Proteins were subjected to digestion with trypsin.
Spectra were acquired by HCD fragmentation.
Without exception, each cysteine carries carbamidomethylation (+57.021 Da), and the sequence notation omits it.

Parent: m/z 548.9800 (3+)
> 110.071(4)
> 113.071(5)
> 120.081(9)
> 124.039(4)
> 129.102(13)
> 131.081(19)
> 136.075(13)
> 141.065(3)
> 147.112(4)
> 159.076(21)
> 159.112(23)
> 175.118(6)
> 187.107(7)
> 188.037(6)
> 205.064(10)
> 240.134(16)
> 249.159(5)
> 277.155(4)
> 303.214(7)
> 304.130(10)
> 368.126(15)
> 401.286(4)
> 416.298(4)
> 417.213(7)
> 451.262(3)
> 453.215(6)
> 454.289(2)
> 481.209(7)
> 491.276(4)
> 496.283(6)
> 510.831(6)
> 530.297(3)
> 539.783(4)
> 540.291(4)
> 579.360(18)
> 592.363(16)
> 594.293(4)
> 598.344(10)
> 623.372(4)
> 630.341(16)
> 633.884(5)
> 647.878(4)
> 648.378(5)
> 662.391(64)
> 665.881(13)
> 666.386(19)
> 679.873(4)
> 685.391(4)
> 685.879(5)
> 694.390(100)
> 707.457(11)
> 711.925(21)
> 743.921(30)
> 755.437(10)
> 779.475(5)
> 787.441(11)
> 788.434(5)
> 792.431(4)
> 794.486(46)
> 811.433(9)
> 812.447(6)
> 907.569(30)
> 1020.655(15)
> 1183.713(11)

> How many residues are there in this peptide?
The peptide is 14 residues long.

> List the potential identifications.
ASVGM(+15.99)YLISKYIRK (fairly confident)

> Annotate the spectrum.
147.112 y1
303.214 y2
416.298 y3
579.360 y4
707.457 y5
794.486 y6
907.569 y7
454.289 y7++
1020.655 y8
510.831 y8++
1183.713 y9
592.363 y9++
665.881 y10++
694.390 y11++
743.921 y12++
496.283 y12+++
787.441 y13++
159.076 b2
129.102 y1-H2O
633.884 y10-CH4SO++
662.391 y11-CH4SO++
685.391 y11-H2O++
685.879 y11-NH3++
711.925 y12-CH4SO++
755.437 y13-CH4SO++
141.065 b2-H2O
240.134 b3-H2O
131.081 a2
159.112 internal SV-CO
187.107 internal SV
205.064 internal GM(+15.99)
249.159 internal YL-CO
277.155 internal YL
304.130 internal VGM(+15.99)
368.126 internal GM(+15.99)Y
481.209 internal GM(+15.99)YL
136.075 imm. Y
666.386 y10++ isotope